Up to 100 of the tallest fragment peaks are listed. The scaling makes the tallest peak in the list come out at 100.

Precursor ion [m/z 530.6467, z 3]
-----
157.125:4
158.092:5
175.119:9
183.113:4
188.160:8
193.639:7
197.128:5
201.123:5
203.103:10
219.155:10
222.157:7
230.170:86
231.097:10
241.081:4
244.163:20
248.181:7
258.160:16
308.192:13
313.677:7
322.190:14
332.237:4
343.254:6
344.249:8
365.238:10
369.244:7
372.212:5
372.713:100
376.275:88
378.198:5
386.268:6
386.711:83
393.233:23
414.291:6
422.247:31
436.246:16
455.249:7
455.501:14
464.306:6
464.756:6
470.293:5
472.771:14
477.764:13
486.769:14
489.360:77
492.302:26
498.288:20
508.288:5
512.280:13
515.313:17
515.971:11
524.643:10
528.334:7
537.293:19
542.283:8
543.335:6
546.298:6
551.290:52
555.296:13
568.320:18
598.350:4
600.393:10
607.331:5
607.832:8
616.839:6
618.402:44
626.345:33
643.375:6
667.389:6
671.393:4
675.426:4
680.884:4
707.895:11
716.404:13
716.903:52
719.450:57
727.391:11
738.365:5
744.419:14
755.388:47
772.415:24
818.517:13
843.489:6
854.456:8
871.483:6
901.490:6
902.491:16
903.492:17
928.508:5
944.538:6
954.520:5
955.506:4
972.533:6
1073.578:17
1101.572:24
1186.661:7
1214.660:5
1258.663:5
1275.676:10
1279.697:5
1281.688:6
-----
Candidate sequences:
1. (tmt)-REQEVTELK(tmt) - very strong
Modified residues: a TMT 6/10/11-plex tag on the N-terminus and a TMT 6/10/11-plex tag on K9 | Formula: C63[13C]8H122N16[15N]2O22 | Explained intensity: 58% | Backbone bonds with an ion: 8 of 8 | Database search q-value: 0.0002 | Protein: Myosin-14 (MYH14, Q7Z406) | Protein positions: 1189-1197
Labelled peaks: [(376.28, "y1"), (230.17, "tag ion"), (386.71, "b4^2+"), (489.36, "y2"), (719.45, "y4"), (551.29, "b7^2+"), (755.39, "b4-NH3"), (618.40, "y3"), (626.35, "b3-NH3"), (772.42, "b4"), (1101.57, "b7"), (498.29, "b2-NH3"), (1073.58, "a7"), (515.31, "b2"), (436.25, "b5^2+"), (258.16, "b2^2+"), (322.19, "b3^2+"), (744.42, "a4"), (486.77, "b6^2+"), (477.76, "b6-H2O^2+"), (818.52, "y5"), (600.39, "y3-H2O"), (203.10, "int(TE-CO)"), (524.64, "precursor-H2O^3+"), (231.10, "int(TE)"), (542.28, "b7-H2O^2+"), (854.46, "b5-NH3"), (607.83, "b8^2+"), (313.68, "b3-NH3^2+"), (193.64, "b1^2+"), (1186.66, "y8-H2O"), (386.27, "b1"), (972.53, "b6"), (843.49, "a5"), (871.48, "b5"), (944.54, "a6"), (643.38, "b3"), (378.20, "b4-NH3^2+"), (1214.66, "b8"), (201.12, "int(VT)"), (954.52, "b6-H2O"), (183.11, "int(VT-H2O)"), (955.51, "b6-NH3")]

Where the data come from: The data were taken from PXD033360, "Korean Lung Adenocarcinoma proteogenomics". Sample source (organism): Homo sapiens. The sample: material: lung tissue; clinical group: never-smoker lung adenocarcinoma without EGFR or ALK alteration; extract: tryptic peptides, high-pH reversed-phase fraction, global proteome; fraction: 21. Protein digestion was performed with trypsin. Instrument: Q Exactive (fragmentation by HCD).